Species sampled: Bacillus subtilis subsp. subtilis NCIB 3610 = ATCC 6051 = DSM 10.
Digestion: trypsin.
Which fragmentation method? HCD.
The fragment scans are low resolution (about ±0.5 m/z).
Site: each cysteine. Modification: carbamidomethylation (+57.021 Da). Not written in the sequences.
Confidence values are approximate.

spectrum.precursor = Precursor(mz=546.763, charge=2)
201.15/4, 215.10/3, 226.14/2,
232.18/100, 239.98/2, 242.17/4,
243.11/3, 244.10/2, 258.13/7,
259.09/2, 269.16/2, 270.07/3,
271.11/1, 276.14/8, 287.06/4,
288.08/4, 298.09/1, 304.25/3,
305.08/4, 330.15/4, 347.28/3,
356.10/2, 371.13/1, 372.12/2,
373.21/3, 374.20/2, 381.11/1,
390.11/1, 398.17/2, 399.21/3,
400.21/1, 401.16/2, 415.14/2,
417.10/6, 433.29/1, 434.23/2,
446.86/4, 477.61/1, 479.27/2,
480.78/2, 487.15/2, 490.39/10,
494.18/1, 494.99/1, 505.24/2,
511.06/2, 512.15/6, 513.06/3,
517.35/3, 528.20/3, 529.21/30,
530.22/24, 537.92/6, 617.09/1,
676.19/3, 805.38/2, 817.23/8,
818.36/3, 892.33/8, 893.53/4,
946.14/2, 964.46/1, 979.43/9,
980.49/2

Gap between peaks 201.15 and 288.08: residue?
Gap of 86.93 observed, consistent with residue mass 87.03 for serine (S).

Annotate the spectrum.
276.14 y2; 676.19 y5; 892.33 y7; 979.43 y8; 490.39 y8^2; 201.15 b2; 288.08 b3; 417.10 b4; 817.23 b7; 258.13 y2-H2O; 373.21 y3-H2O; 529.21 y4-H2O; 270.07 b3-H2O; 399.21 b4-H2O; 528.20 b5-H2O; 818.36 b7 M+1; 980.49 y8 M+1

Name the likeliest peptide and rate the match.
LSSEERDEK [0.99]

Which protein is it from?
Putative cysteine desulfurase IscS 1 (iscS1, O34599), residues 252 to 260.

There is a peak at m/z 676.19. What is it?
At m/z 676.19: y5, corresponding to the last 5 residues (ERDEK), charge 1+.